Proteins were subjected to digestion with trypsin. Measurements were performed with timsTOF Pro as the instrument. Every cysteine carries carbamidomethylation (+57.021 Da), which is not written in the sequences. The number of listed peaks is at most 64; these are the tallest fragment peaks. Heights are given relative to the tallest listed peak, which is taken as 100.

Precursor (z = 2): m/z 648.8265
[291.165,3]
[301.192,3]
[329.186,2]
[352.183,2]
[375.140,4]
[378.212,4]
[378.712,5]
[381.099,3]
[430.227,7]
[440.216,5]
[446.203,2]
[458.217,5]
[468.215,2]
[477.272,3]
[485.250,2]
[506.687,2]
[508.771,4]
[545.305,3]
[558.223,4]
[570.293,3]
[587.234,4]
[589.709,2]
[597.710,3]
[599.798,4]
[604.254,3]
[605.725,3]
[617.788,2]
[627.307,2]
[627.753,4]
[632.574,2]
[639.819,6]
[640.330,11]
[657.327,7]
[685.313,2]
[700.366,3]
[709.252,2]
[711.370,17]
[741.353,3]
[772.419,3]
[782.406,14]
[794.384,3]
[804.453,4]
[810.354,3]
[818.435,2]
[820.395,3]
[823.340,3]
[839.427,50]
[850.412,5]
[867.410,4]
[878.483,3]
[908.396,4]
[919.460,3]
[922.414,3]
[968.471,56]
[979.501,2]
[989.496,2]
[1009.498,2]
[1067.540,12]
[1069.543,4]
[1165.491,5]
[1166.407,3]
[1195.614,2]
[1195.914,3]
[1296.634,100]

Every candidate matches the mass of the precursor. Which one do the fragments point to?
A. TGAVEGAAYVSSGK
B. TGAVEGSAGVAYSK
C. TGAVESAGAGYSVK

It is A, TGAVEGAAYVSSGK. Matched b and y ions per candidate: 14 for A, 7 for B and 6 for C.

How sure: confident
What each peak is: y10 = 968.471, y9 = 839.427, y7 = 711.370, y8 = 782.406, y11 = 1067.540, y6 = 640.330, b8 = 657.327, precursor-H2O²⁺ = 639.819, b5-H2O = 440.216, b5 = 458.217, b9 = 820.395, b10 = 919.460, y5 = 477.272, y3 = 291.165, y13 = 1195.614, b4 = 329.186